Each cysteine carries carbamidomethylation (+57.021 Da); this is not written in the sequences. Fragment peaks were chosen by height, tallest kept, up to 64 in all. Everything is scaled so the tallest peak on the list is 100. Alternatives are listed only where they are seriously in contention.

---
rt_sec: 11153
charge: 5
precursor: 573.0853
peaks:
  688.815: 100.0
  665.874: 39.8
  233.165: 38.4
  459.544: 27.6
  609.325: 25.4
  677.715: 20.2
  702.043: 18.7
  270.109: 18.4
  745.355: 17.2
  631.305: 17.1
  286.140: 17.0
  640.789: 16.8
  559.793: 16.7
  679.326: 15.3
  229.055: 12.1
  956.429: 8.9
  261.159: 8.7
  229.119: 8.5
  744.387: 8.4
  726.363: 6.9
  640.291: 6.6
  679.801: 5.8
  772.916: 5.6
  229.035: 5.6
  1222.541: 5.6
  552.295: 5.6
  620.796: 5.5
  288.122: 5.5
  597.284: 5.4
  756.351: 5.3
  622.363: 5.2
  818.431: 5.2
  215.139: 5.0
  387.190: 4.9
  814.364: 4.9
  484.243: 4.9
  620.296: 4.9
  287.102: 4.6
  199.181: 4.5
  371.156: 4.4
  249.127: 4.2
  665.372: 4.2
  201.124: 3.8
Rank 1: IFPGDTILETGEVIPPMRDFPDQHH (good)
PTMs: none
Elemental formula: C129H193N33O39S
Calculated monoisotopic mass: 2860.3854 Da
Organism: Mus musculus
Observed mass: 2860.390 Da
Order not shown by the fragments: I1-F2, P3-T6, L8-V13, P16-H25
Fragment assignments:
- 201.124: internal EV-CO
- 215.139: internal TI
- 229.119: internal EV
- 233.165: a(2)
- 261.159: b(2)
- 270.109: internal PGD
- 286.140: internal GEV
- 288.122: internal ETG
- 371.156: internal PGDT
- 387.190: internal GDTI
- 459.544: y(11)+++
- 484.243: internal PGDTI
- 597.284: internal PPMRD
- 631.305: b(6)
- 640.291: y(10)++
- 679.801: y(11)-H2O++
- 688.815: y(11)++
- 744.387: b(7)
- 745.355: y(12)++

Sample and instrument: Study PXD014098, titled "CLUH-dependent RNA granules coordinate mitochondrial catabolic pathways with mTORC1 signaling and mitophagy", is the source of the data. Organism(s): Mus musculus. Conditions of this sample: material: primary hepatocytes; genotype: liver-specific Cluh knockout. Proteins were subjected to digestion with trypsin. Acquisition: HCD on Q Exactive.